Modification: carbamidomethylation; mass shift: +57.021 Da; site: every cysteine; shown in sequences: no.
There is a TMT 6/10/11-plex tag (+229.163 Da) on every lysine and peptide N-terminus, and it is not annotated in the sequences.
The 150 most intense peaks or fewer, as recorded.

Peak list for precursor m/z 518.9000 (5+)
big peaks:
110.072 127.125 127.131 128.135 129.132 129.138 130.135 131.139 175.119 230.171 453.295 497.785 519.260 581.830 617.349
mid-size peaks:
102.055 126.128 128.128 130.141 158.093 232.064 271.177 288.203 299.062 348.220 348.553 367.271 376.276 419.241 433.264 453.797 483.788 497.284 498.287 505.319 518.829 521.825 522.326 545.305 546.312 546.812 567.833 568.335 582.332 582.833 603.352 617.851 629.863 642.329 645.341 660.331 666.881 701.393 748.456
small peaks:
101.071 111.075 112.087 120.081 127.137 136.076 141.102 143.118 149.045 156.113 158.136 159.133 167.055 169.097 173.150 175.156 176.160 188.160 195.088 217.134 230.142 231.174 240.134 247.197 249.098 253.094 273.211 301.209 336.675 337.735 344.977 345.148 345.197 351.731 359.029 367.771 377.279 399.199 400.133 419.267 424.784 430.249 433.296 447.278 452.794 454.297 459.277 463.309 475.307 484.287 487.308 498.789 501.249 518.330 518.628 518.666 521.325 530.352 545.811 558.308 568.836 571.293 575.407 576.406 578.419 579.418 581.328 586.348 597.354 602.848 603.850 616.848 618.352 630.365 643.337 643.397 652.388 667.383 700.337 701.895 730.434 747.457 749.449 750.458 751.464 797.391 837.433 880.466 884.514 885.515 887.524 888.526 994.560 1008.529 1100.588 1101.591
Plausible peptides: {"DKYEPAAVSEHGDKK": "confident, 99%"}
Modified residues: only the fixed ones; Molecular formula: C104[13C]16H192N24[15N]4O34; Share of listed intensity explained: 63%; Source protein: Sodium/potassium-transporting ATPase subunit alpha-1 (Atp1a1, Q8VDN2); Location: 8-22; Observed mass: 2589.464 Da
Ions assigned:
- y1, 376.276
- y2^2, 367.271
- y3^2, 424.784
- y4^2, 453.295
- y5^2, 521.825
- y5^3, 348.220
- y6^2, 586.348
- y7^2, 629.863
- b1, 345.197
- b2^2, 351.731
- b3^2, 433.264
- b4, 994.560
- b4^2, 497.785
- b5^2, 546.312
- b6^2, 581.830
- b7^2, 617.349
- b8^2, 666.881
- b9-H2O^2, 701.393
- int. PA-CO, 141.102
- int. PA, 169.097
- int. HG, 195.088
- int. PAA, 240.134
- int. KY, 521.325
- immonium E, 102.055
- immonium H, 110.072
- immonium Y, 136.076
- cleaved tag, 230.171
- tag reporter, 126.128
- tag reporter, 127.125
- tag reporter, 127.131
- tag reporter, 127.137
- tag reporter, 128.128
- tag reporter, 128.135
- tag reporter, 129.132
- tag reporter, 129.138
- tag reporter, 130.135
- tag reporter, 130.141
- tag reporter, 131.139
- immonium H 13C, 111.075
- cleaved tag 13C, 231.174
- y5^3 13C, 348.553
- y2^2 13C, 367.771
- y1 13C, 377.279
- y4^2 13C, 453.797
- y4^2 13C2, 454.297
- b4^2 13C, 498.287
- b4^2 13C2, 498.789
- y5^2 13C, 522.326
- b5^2 13C, 546.812
- b6^2 13C, 582.332
- b6^2 13C2, 582.833
- b7^2 13C, 617.851
- b7^2 13C2, 618.352
- y7^2 13C, 630.365
- b8^2 13C, 667.383
- b9-H2O^2 13C, 701.895

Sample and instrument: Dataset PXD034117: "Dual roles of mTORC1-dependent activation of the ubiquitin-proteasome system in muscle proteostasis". Taxonomy: Mus musculus. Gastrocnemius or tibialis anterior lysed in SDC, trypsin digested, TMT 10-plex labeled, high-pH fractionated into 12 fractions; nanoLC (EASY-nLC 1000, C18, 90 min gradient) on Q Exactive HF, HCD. Recorded for this sample: material: skeletal muscle. The digesting enzyme was trypsin. Spectrometer: Q Exactive HF.